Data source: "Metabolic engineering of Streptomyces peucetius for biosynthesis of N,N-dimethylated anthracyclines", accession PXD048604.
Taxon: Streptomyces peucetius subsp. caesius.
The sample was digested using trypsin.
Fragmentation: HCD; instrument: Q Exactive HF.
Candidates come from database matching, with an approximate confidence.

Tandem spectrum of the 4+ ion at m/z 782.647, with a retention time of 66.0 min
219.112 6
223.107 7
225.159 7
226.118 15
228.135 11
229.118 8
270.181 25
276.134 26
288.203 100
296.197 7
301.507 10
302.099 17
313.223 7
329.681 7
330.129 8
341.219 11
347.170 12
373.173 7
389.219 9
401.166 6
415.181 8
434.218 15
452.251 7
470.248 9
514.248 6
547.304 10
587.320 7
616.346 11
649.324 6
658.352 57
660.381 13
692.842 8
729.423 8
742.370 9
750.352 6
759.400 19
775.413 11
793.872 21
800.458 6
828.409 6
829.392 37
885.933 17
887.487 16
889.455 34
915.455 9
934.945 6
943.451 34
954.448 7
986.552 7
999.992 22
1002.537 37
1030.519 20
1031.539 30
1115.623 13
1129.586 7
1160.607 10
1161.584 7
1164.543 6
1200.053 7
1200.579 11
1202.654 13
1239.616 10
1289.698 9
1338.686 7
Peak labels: {"219.112": "internal-AF", "228.135": "internal-GVA", "229.118": "internal-LD", "270.181": "b3+", "276.134": "internal-FQ", "288.203": "y2+", "302.099": "internal-ADD", "313.223": "a4+", "329.681": "y6++", "330.129": "internal-DDV", "341.219": "b4+", "347.170": "internal-AFQ", "389.219": "internal-FQL", "401.166": "internal-ADDV", "415.181": "internal-LADD", "616.346": "b6+", "649.324": "y12++", "658.352": "y6+", "692.842": "y13++", "729.423": "b7+", "742.370": "y7-NH3+", "750.352": "y14++", "759.400": "y7+", "793.872": "y15++", "800.458": "b8+", "829.392": "y16++", "885.933": "y17++", "887.487": "y8+", "934.945": "y18-NH3++", "943.451": "y18++", "999.992": "y19++", "1030.519": "b10+", "1031.539": "y10+", "1129.586": "b11+", "1160.607": "y11+", "1164.543": "y22++", "1200.053": "y23++"}
Best match: LGVAFQLADDVLDIASDSHESGKTPGTDLR
Reliability: 99%
Modifications: none; Intensity explained: 68%; Cleavages seen: 20 of 29; Taxon: Streptomyces peucetius